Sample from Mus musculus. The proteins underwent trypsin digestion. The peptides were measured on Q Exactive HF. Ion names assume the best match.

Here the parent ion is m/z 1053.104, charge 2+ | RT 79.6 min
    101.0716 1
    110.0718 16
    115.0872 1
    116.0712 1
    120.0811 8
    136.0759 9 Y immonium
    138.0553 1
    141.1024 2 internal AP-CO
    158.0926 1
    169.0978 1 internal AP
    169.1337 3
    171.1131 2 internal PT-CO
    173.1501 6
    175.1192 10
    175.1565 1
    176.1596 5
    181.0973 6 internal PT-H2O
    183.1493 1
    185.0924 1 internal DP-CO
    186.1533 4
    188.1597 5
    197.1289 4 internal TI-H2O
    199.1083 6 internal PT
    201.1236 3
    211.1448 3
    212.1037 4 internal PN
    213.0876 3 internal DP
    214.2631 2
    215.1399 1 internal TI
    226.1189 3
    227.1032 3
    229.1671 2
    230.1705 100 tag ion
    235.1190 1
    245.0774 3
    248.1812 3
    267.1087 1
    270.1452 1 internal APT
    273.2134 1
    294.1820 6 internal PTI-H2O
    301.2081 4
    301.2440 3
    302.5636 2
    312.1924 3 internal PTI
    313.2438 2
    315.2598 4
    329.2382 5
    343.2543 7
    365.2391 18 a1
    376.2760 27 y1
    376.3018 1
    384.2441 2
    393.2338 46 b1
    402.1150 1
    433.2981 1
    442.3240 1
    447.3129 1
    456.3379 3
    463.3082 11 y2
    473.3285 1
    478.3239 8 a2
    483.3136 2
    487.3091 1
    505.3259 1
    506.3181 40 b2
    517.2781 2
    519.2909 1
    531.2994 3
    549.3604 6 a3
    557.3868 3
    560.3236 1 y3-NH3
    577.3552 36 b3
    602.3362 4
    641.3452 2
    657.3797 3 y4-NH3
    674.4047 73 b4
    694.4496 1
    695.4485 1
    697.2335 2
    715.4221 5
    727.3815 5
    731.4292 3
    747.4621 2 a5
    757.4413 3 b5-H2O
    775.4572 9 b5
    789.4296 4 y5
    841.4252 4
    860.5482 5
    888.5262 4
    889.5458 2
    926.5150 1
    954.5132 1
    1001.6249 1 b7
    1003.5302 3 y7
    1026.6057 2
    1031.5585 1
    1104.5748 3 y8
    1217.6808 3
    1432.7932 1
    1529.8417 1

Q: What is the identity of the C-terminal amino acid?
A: K = lysine.

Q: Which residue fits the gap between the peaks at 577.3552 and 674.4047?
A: Gap 97.0495: proline (P), residue mass 97.0528.

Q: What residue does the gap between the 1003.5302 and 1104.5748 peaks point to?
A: Observed difference: 101.0446. Matching residue: threonine (T). Residue mass: 101.0477.

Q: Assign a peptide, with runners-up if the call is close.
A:
- [TMT6plex]-YLAPTILTDVDPNSK[TMT6plex]: 99%
Another precursor seems to contribute: [TMT6plex]-VSDAISTQYPVVDHEFDAVVVGAGGAGLR, 3+, precursor 1053.55. Ions: y1 175.1192, b3 531.2994, b4 602.3362, b5 715.4221, y12 1026.6057, b8 1031.5585